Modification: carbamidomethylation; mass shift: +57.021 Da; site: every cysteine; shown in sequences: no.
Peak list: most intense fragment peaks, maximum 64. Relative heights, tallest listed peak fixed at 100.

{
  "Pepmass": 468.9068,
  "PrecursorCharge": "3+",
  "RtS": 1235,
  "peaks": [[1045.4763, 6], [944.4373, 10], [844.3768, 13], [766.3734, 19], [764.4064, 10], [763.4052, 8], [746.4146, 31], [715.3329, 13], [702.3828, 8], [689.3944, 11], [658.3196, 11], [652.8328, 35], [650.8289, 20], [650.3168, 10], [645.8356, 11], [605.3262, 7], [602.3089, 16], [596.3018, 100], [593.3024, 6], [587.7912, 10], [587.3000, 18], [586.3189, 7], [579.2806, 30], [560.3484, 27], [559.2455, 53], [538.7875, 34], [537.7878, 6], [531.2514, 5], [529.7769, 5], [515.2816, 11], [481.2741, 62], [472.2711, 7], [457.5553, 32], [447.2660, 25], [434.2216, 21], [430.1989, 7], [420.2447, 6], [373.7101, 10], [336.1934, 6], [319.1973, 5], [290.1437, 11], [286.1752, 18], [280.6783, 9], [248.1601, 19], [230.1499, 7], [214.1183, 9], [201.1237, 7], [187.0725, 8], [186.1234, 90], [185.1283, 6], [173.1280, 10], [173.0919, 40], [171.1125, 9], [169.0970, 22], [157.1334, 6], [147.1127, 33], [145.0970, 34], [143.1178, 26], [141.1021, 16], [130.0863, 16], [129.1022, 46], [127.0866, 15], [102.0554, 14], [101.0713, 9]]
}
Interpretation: NVDDSRIGQTATK
Reliability: almost certain
PTMs: none
Explained intensity: 43%
Backbone bonds with an ion: 9 of 12
Source protein: Protein kinase C epsilon type (PRKCE, Q02156)
Species: Homo sapiens
Observed mass: 1403.699 Da
Fragment annotation: [(147.1127, "y1"), (248.1601, "y2"), (319.1973, "y3"), (420.2447, "y4"), (605.3262, "y6"), (481.2741, "y9²⁺"), (538.7875, "y10²⁺"), (596.3018, "y11²⁺"), (645.8356, "y12²⁺"), (214.1183, "b2"), (579.2806, "b11²⁺"), (129.1022, "y1-H2O"), (130.0863, "y1-NH3"), (230.1499, "y2-H2O"), (472.2711, "y9-H2O²⁺"), (529.7769, "y10-H2O²⁺"), (587.3000, "y11-H2O²⁺"), (587.7912, "y11-NH3²⁺"), (186.1234, "a2"), (101.0713, "imm(Q)")]

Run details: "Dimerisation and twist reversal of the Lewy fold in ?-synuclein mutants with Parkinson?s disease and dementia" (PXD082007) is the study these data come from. Sample source (organism): Homo sapiens. Sample details: material: brain; extract: sarkosyl-insoluble fraction; method: label-free LC-MS/MS, Q Exactive Plus. Enzymatic digestion was performed using trypsin. Precursors were fragmented using HCD.